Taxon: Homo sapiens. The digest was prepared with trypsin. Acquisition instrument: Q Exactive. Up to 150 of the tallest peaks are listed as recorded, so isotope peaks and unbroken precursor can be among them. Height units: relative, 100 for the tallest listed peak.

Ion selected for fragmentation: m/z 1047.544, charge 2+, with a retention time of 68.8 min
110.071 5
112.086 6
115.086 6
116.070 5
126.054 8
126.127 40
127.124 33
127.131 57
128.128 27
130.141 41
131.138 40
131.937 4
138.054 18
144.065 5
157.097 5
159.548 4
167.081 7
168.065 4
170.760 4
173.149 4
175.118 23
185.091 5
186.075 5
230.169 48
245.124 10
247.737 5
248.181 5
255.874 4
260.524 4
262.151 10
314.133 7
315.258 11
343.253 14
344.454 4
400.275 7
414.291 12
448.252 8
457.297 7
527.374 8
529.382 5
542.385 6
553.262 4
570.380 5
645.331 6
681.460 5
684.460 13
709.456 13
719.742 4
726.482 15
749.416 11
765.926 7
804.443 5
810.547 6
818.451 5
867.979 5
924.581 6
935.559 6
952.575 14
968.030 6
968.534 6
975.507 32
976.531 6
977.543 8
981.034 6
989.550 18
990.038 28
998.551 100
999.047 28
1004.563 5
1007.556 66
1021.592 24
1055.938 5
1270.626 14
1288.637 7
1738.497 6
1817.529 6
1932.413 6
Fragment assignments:
175.118	y1 +R
262.151	y2 +S
448.252	y4 +SV
749.416	y7 +SLT
975.507	y9 +PE
343.253	b1 +(tmt)-L
400.275	b2 +G
457.297	b3 +G
570.380	b4 +L
726.482	b5 +R
952.575	b7 +PE
245.124	y2-NH3
1270.626	y12-H3PO4
709.456	b5-NH3
1021.592	b8-H3PO4
818.451	b14-H3PO4^2+
867.979	b15-H3PO4^2+
315.258	a1
542.385	a4
924.581	a7
998.551	parent-H3PO4^2+
314.133	internal PES
112.086	immonium R-NH3
230.169	cleaved tag
126.127	reporter
127.124	reporter
127.131	reporter
128.128	reporter
130.141	reporter
131.138	reporter
999.047	parent-H3PO4^2+ isotope
Candidates, best first:
#1 (tmt)-LGGLRPES(ph)PESLTSVSR (secure, 99%)
Modified residues: a TMT 6/10/11-plex tag on the N-terminus and phosphorylation on S8
Monoisotopic mass: 2093.0721 Da
Precursor neutral mass: 2093.073 Da